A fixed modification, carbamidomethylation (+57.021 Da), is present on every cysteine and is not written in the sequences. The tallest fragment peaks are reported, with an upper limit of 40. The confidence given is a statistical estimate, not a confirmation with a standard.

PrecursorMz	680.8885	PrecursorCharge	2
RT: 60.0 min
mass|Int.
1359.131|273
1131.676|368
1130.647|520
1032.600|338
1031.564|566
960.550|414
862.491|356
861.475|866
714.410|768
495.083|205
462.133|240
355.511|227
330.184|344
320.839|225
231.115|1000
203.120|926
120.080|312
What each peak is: y6 = 714.41; y7 = 861.48; y8 = 960.55; y10 = 1130.65; b2 = 231.12; b3 = 330.18; a2 = 203.12; imm F = 120.08
Peptide matches:
1. MVVAVFPLIESR, probability 0.90
Formula: C63H105N15O16S | Calculated mass: 1359.7584 Da | Share of listed intensity explained: 65% | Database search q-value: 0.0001 | Organism: Caenorhabditis elegans | Measured neutral mass: 1359.762 Da

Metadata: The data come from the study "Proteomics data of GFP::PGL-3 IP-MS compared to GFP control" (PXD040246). The sample was prepared from Caenorhabditis elegans. The sample: material: embryos; treatment: heat stress (26 °C); extract: GFP-Trap immunoprecipitation. Enzymatic digestion was performed using trypsin. Instrument: Orbitrap Exploris 480 (fragmentation by HCD).